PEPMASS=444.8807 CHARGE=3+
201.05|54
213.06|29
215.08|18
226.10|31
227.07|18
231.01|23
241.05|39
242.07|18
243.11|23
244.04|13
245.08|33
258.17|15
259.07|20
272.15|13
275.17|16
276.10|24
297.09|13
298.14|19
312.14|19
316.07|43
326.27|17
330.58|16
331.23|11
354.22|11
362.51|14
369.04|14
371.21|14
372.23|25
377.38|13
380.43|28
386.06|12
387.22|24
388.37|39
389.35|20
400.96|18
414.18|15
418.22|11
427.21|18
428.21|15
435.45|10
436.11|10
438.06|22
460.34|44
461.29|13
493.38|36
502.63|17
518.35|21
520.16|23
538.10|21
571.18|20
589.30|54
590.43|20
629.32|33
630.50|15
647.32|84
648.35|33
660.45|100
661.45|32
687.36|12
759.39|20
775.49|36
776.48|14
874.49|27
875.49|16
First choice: EEAEDVAEANKK
P(correct): 0.99
Formula: C54H89N15O24; Mass error: -0.2 ppm; Share of listed intensity explained: 34%; Backbone bonds with an ion: 8 of 11; Precursor neutral mass: 1331.620 Da; Stretches of unproven order: A9-N10
Ions assigned:
| m/z | ion |
|---|---|
| 241.05 | b2-H2O |
| 258.17 | y2-NH3 |
| 259.07 | b2 |
| 275.17 | y2 |
| 312.14 | b3-H2O |
| 380.43 | y7^2 |
| 438.06 | y8^2 |
| 460.34 | y4 |
| 461.29 | y4 M+1 |
| 502.63 | y9^2 |
| 538.10 | y10^2 |
| 589.30 | y5 |
| 590.43 | y5 M+1 |
| 660.45 | y6 |
| 661.45 | y6 M+1 |
| 759.39 | y7 |
| 874.49 | y8 |
| 875.49 | y8 M+1 |

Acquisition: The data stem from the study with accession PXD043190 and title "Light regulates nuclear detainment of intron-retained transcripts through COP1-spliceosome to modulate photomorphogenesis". Organism: Arabidopsis thaliana. Sample conditions: genotype: DCS6 overexpression (YFP tag); treatment: immunoprecipitation bait DCS6 (YFP tag). Protein cleavage by trypsin. Acquisition: HCD on Orbitrap Fusion. The fragment scans are low resolution (about ±0.5 m/z).